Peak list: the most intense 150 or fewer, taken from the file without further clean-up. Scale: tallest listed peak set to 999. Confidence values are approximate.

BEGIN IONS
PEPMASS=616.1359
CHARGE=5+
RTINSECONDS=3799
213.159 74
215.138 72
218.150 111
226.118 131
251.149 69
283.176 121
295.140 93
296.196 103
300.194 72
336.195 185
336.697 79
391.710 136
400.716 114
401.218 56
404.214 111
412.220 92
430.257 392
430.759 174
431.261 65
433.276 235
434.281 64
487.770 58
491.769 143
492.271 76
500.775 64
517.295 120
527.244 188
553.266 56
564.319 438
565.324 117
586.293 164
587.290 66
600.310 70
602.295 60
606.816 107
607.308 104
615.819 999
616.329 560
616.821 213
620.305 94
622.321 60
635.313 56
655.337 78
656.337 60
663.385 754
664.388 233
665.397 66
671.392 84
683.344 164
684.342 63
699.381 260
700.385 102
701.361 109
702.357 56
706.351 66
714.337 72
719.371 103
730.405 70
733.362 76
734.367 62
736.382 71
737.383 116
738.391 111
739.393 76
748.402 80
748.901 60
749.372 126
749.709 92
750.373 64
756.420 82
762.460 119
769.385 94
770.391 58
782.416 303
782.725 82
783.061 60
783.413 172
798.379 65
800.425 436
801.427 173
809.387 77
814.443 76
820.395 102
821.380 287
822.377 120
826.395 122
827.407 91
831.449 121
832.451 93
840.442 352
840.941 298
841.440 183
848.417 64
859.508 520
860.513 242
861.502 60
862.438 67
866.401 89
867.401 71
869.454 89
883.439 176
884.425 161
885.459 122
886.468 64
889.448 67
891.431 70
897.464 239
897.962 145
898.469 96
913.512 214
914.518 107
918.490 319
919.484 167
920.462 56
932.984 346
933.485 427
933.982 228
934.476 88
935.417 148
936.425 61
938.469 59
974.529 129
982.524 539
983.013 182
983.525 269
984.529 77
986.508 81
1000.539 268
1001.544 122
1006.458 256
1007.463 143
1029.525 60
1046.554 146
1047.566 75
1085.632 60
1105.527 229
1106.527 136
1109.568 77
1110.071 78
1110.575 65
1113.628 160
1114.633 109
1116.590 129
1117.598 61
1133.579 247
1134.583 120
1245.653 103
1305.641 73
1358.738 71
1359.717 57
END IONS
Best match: VTDRNITLSLVANPSHLEAADPVVMGKTK
Posterior probability: 0.99
Modified residues: none
Formula: C133H226N38O43S
Theoretical neutral mass: 3075.6387 Da
Precursor error: +1.4 ppm
Matched intensity: 51%
Cleavages seen: 19 of 28
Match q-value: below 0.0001
Protein match: 2-oxoglutarate dehydrogenase complex component E1 (Ogdh, Q60597)
Residues: 361-389
Species: Mus musculus
Measured neutral mass: 3075.643 Da
Residues the ladder does not order: V1-N5, P14-S15, G26-K29
Fragment matches:
m/z 433.276: y(4)
m/z 564.319: y(5)
m/z 663.385: y(6)
m/z 762.460: y(7)
m/z 859.508: y(8)
m/z 430.257: y(8)²⁺
m/z 974.529: y(9)
m/z 487.770: y(9)²⁺
m/z 1116.590: y(11)
m/z 1245.653: y(12)
m/z 1358.738: y(13)
m/z 748.402: y(14)²⁺
m/z 840.442: y(16)²⁺
m/z 897.464: y(17)²⁺
m/z 932.984: y(18)²⁺
m/z 622.321: y(18)³⁺
m/z 982.524: y(19)²⁺
m/z 655.337: y(19)³⁺
m/z 586.293: b(5)
m/z 699.381: b(6)
m/z 800.425: b(7)
m/z 400.716: b(7)²⁺
m/z 913.512: b(8)
m/z 1000.539: b(9)
m/z 500.775: b(9)²⁺
m/z 1113.628: b(10)
m/z 1109.568: b(21)²⁺
m/z 831.449: y(16)-H2O²⁺
m/z 782.416: b(7)-H2O
m/z 391.710: b(7)-H2O²⁺
m/z 491.769: b(9)-H2O²⁺
m/z 1085.632: a(10)
m/z 213.159: LV internal
m/z 215.138: IT internal
m/z 251.149: HL internal
m/z 296.196: PVV internal
m/z 300.194: SLV internal
m/z 635.313: PSHLEA internal
m/z 401.218: b(7)²⁺+i
m/z 430.759: y(8)²⁺+i
m/z 431.261: y(8)²⁺+2i
m/z 434.281: y(4)+i
m/z 492.271: b(9)-H2O²⁺+i
m/z 565.324: y(5)+i
m/z 664.388: y(6)+i
m/z 665.397: y(6)+2i
m/z 700.385: b(6)+i
m/z 748.901: y(14)²⁺+i
m/z 783.413: b(7)-H2O+i
m/z 801.427: b(7)+i
m/z 840.941: y(16)²⁺+i
m/z 841.440: y(16)²⁺+2i
m/z 860.513: y(8)+i
m/z 897.962: y(17)²⁺+i
m/z 898.469: y(17)²⁺+2i
m/z 914.518: b(8)+i
m/z 933.485: y(18)²⁺+i
m/z 933.982: y(18)²⁺+2i
m/z 934.476: y(18)²⁺+3i
m/z 1001.544: b(9)+i
m/z 1110.071: b(21)²⁺+i
m/z 1110.575: b(21)²⁺+2i
m/z 1114.633: b(10)+i
m/z 1117.598: y(11)+i

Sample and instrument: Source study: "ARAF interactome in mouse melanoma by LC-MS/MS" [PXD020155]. Species sampled: Mus musculus. Recorded for this sample: strain: NRAS-mutated mouse melanoma cells; material: cultured melanoma cells; medium: HAM F-12 with 10% fetal bovine serum; extract: anti-ARAF immunoprecipitation, on-bead tryptic digest. The digesting enzyme was trypsin. MS/MS on Q Exactive HF-X, fragmentation by HCD.